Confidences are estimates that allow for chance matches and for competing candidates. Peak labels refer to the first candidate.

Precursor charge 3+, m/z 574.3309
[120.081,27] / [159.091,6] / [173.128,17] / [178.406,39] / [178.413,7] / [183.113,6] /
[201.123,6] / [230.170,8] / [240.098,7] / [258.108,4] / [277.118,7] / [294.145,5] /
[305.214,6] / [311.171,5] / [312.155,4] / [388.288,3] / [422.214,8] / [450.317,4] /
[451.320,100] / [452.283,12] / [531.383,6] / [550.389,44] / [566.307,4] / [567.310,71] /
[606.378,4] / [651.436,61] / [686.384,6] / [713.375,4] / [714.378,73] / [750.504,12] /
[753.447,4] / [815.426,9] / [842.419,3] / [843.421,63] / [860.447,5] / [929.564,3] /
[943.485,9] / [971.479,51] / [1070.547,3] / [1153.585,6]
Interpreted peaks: y1 451.320, y2 550.389, y3 651.436, y4 750.504, b1 452.283, b2 567.310, b3 714.378, b4 843.421, b5 971.479, b6 1070.547, b7-H2O 1153.585, a3 686.384, a4 815.426, a5 943.485, int. VT-CO 173.128, int. VT-H2O 183.113, int. VT 201.123, int. EQ-H2O 240.098, int. EQ 258.108, int. FE 277.118, immonium F 120.081, whole tag 305.214
Sequence: (tmtpro)-FDFEQVTVK(tmtpro) - 99%
Modifications: a TMTpro tag on the N-terminus and a TMTpro tag on K9; Chemical formula: C68[13C]14H127N13[15N]4O22; Precursor error: +0.9 ppm; Matched intensity: 83%; Cleavages seen: 8 of 8; Species: Homo sapiens; Neutral mass: 1719.971 Da; Stretches of unproven order: none

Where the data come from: Sample from Homo sapiens. Recorded for this sample: strain: HCT116; material: cell lysate; extract: soluble fraction after 48-58 °C heat gradient; multiplexed treatments: water control, O-acetyl-ADP-ribose, ADP-ribose, nicotinamide, NAD, AMP (1 mM each). Proteolytic enzyme: trypsin. How were the spectra acquired? On Orbitrap Fusion Lumos, using HCD.